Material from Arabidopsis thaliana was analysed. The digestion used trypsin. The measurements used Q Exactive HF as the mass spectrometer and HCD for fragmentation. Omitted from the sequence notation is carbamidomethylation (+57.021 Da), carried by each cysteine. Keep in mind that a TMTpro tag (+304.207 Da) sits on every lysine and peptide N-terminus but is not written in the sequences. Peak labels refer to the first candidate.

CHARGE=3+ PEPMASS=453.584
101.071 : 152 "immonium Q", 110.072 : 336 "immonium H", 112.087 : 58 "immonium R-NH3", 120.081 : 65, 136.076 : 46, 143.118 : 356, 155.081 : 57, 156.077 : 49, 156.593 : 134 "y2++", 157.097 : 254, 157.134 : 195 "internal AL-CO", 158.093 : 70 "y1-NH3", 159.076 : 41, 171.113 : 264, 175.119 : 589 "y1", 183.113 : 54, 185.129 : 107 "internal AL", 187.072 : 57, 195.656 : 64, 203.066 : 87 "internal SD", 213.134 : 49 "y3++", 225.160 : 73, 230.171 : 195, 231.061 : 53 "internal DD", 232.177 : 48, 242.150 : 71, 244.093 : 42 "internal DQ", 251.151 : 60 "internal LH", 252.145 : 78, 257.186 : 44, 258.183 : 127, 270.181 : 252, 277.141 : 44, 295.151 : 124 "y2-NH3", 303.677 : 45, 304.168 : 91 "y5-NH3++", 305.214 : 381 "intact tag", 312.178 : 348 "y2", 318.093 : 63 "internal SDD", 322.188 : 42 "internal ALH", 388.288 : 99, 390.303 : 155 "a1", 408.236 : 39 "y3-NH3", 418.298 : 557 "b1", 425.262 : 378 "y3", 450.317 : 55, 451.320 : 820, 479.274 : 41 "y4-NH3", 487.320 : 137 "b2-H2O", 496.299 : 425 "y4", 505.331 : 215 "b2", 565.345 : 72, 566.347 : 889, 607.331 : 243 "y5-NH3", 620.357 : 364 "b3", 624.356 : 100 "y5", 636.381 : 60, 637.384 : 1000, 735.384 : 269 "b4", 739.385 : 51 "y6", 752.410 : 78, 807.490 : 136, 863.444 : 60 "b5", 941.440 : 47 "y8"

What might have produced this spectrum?
- LSDDQALHR | 99%

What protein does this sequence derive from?
Acyl-CoA hydrolase 2 (ACH2, F4HU51), residues 321 to 329; it is shared, with other genes numbering 2.

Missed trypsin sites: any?
Count: 0.

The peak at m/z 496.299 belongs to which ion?
The peak at m/z 496.299 belongs to y4, i.e. the last 4 residues (ALHR), charge 1+.

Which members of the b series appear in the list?
b1, b2, b3, b4 and b5.